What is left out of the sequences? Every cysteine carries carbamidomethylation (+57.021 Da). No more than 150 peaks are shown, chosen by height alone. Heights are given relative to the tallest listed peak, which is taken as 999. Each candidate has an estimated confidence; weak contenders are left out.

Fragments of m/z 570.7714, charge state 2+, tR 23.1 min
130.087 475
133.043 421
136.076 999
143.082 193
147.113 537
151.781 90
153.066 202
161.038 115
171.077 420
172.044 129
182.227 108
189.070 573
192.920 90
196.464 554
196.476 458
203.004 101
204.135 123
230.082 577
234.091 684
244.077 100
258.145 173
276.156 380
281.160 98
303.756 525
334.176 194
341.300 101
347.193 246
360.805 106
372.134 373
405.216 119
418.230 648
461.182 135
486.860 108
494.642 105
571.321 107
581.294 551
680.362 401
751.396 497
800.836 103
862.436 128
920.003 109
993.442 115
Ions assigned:
y1 +K	147.11
y2 +E	276.16
y3 +A	347.19
y4 +A	418.23
y5 +Y	581.29
y6 +V	680.36
y7 +A	751.40
b4	461.18
y1-NH3	130.09
y2-H2O	258.15
y8-NH3	862.44
b2-H2O	244.08
b3-H2O	372.13
a1	133.04
a2	234.09
internal-AA	143.08
internal-AVY	334.18
internal-AVYA	405.22
imm(Y)	136.08
Proposed sequence: CTQAVYAAEK, high
Mods: only the fixed ones
Molecular formula: C48H77N13O17S
Theoretical neutral mass: 1139.5281 Da
Precursor mass error: +0.1 ppm
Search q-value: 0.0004
Protein: Cysteine and glycine-rich protein 1 (CSRP1, A0A9L0SM87)
Observed mass: 1139.528 Da
Residues whose order the peaks leave open: C1-Q3

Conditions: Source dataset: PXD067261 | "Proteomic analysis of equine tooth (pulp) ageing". The sample was obtained from Equus caballus. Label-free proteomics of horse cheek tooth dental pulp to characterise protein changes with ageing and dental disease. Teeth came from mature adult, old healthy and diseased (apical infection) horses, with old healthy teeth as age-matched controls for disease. Sample conditions: material: dental pulp of cheek tooth; extract: guanidine hydrochloride extract. Digestion of the proteins employed trypsin. The instrument used was Q Exactive HF.